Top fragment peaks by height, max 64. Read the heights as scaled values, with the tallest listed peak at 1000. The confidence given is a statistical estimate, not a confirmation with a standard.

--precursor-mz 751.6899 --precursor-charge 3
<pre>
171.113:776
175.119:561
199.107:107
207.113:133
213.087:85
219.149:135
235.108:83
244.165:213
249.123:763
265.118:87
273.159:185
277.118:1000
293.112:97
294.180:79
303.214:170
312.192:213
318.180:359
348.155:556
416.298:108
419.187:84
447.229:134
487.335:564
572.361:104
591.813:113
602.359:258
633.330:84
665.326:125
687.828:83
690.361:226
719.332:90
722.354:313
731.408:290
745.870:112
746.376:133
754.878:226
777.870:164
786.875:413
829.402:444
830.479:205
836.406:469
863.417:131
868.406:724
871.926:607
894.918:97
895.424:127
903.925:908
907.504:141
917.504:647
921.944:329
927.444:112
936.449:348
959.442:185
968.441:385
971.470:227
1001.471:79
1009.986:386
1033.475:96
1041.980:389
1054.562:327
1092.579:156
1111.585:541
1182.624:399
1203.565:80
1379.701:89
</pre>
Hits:
1. AVFDAYEGM[Oxidation]AGH[Carbamidomethyl]TVEDAIKR, 70%
Assignments: [(171.11, "b2"), (175.12, "y1"), (303.21, "y2"), (318.18, "b3"), (416.30, "y3"), (487.34, "y4"), (591.81, "y10^2"), (602.36, "y5"), (731.41, "y6"), (830.48, "y7"), (936.45, "y17-CH4SO^2"), (959.44, "y17-H2O^2"), (968.44, "y17^2"), (1009.99, "y18-CH4SO^2"), (1033.48, "y18-NH3^2"), (1041.98, "y18^2"), (1182.62, "y10")]

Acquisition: The study's record names Aedes aegypti and Dengue virus. Digestion was done with trypsin.